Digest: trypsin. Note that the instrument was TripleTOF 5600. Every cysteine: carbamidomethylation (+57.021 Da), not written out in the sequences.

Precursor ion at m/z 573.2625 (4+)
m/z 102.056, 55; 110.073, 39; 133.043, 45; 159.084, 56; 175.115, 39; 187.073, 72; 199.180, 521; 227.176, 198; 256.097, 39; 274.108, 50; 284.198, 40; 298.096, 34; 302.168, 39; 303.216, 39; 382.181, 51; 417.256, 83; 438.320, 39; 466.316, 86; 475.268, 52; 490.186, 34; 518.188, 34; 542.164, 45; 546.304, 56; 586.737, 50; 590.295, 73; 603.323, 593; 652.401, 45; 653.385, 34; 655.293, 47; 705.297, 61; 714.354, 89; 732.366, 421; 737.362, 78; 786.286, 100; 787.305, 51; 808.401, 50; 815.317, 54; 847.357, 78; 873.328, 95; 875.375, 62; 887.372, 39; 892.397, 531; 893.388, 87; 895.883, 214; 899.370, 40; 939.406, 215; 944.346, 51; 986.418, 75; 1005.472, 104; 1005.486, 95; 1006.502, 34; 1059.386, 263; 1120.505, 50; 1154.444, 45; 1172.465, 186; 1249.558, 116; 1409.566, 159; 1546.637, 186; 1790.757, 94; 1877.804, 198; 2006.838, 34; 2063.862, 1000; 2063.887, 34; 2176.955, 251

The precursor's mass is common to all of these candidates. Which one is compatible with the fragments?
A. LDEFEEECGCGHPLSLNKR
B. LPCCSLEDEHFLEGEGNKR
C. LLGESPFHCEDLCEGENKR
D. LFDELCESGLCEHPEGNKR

C (LLGESPFHCEDLCEGENKR). The matched b and y ions number 4 for A, 5 for B, 23 for C and 6 for D.

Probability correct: 0.99
Identified fragments:
- 102.056: E immonium
- 110.073: H immonium
- 133.043: C(cam) immonium
- 187.073: int. GE
- 199.180: a2
- 227.176: b2
- 284.198: b3
- 298.096: int. HC
- 302.168: y5++
- 303.216: y2
- 417.256: y3
- 546.304: y4
- 603.323: y5
- 705.297: y11++
- 714.354: y6-H2O
- 732.366: y6
- 786.286: int. PFHCED
- 847.357: y13++
- 875.375: y7-NH3
- 887.372: y14-NH3++
- 892.397: y7
- 895.883: y14++
- 939.406: y15++
- 1005.472: y8
- 1120.505: y9
- 1249.558: y10
- 1409.566: y11
- 1546.637: y12
- 1790.757: y14
- 1877.804: y15
- 2006.838: y16
- 2063.862: y17
- 2176.955: y18